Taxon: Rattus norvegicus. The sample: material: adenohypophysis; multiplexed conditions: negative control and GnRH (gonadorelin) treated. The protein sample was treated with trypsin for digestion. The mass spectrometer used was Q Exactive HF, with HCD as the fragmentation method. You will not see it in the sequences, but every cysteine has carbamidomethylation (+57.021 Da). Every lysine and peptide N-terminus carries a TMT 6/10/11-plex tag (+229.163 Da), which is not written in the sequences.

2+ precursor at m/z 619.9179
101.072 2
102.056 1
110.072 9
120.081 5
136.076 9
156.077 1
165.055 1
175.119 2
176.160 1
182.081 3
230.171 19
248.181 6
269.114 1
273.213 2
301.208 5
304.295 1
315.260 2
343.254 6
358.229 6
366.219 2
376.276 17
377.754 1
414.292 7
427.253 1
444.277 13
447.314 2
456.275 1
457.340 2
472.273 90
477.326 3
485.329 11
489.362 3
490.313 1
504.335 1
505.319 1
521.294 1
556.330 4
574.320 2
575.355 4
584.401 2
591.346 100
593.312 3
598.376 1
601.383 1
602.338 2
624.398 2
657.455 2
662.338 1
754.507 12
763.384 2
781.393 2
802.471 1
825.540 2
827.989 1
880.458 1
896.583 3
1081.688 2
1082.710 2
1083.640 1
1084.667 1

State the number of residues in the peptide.
The peptide is 8 residues long.

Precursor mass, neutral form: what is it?
Multiplying (m/z − 1.00728) by 2 gives a neutral mass of 1237.821 Da.

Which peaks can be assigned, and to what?
whole tag at 230.171, a1 at 315.260, b1 at 343.254, y1 at 376.276, y5^2 at 377.754, b2 at 414.292, a3 at 457.340, b3 at 485.329, y2 at 489.362, y4 at 657.455, y5 at 754.507, y6 at 825.540, y7 at 896.583

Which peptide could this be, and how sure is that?
1. LAAPPALK, probability 99%

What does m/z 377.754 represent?
m/z 377.754, ion y5^2, the last 5 residues (PPALK), charge 2+.